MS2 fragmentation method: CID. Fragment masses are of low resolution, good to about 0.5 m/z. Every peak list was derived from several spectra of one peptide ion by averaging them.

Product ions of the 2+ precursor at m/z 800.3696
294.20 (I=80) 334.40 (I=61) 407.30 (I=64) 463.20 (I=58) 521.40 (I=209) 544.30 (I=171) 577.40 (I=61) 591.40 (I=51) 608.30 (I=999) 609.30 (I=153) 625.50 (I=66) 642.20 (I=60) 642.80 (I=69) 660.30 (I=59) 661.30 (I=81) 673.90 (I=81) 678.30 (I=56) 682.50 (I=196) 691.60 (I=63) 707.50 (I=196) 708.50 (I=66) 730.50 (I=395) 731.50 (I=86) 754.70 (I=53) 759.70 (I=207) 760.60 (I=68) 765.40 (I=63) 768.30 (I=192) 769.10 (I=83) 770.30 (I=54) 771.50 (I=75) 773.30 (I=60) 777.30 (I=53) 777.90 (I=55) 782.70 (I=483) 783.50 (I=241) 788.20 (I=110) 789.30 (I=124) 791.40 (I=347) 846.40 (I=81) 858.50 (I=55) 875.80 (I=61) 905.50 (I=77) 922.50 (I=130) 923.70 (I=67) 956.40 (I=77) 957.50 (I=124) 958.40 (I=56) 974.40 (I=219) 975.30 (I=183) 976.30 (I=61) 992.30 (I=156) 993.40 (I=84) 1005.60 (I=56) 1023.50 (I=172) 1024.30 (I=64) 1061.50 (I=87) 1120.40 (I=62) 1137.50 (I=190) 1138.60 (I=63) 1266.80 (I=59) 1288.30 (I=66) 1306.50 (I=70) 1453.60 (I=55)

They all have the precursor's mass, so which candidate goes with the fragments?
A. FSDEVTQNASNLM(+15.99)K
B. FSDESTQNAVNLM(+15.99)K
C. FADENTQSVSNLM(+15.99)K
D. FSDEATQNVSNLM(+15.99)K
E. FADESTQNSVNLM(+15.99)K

Option C. Matched b and y fragment ions: 8 for A, 7 for B, 17 for C, 9 for D and 11 for E.

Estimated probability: 0.99
Ion assignments: y(2) (294.20) | y(3) (407.30) | b(4) (463.20) | y(4) (521.40) | b(5) (577.40) | y(5)-NH3 (591.40) | y(5) (608.30) | y(5) iso1 (609.30) | b(6)-H2O (660.30) | b(6)-NH3 (661.30) | b(6) (678.30) | y(12)-H2O++ (682.50) | y(12)++ (691.60) | y(6) (707.50) | y(6) iso1 (708.50) | y(7)-NH3 (777.30) | b(7)-H2O (788.20) | b(7)-NH3 (789.30) | precursor-H2O++ (791.40) | y(8)-NH3 (905.50) | y(8) (922.50) | b(9)-H2O (974.40) | b(9) (992.30) | b(9) iso1 (993.40) | y(9)-H2O (1005.60) | y(9) (1023.50) | y(9) iso1 (1024.30) | b(10)-H2O (1061.50) | y(10)-NH3 (1120.40) | y(10) (1137.50) | y(10) iso1 (1138.60) | b(12) (1306.50) | b(13) (1453.60)